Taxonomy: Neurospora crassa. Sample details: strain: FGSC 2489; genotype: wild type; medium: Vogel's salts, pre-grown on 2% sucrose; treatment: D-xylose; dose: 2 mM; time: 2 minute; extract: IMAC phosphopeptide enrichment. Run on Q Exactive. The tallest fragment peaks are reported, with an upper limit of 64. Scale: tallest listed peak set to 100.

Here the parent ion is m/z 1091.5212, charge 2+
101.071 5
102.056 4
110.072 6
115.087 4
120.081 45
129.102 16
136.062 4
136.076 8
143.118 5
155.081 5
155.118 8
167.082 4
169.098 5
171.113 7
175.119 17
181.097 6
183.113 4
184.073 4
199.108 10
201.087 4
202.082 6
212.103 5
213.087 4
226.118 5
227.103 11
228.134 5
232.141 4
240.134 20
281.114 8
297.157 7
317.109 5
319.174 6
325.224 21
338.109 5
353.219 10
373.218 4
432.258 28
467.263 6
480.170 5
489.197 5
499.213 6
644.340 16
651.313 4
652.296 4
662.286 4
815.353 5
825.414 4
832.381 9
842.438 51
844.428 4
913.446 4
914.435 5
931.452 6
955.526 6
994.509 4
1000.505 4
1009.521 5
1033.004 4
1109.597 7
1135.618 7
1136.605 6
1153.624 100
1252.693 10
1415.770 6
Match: GLS(+79.97)INSDYVPTLPTPDLSGR
Probability correct: 90%
Other possibilities: GLSINS(+79.97)DYVPTLPTPDLSGR, 5%
The doubt is over which residue is modified.
Formula: C92H149N24O35P
Bonds covered: 12 of 19
Measured neutral mass: 2181.028 Da
Labelled peaks, assuming the first: 136.076: imm. Y; 143.118: a2; 171.113: b2; 175.119: y1; 181.097: int PT-H2O; 184.073: int NS-H2O; 199.108: int PT; 202.082: int NS; 213.087: int PD; 228.134: int IN; 232.141: y2; 240.134: b3-H3PO4; 317.109: int NSD; 319.174: y3; 338.109: b3; 353.219: b4-H3PO4; 432.258: y4; 467.263: b5-H3PO4; 480.170: int NSDY; 644.340: y6; 825.414: y8-NH3; 832.381: b8-H3PO4; 842.438: y8; 931.452: b9-H3PO4; 955.526: y9; 1135.618: y11-H2O; 1136.605: y11-NH3; 1153.624: y11; 1252.693: y12; 1415.770: y13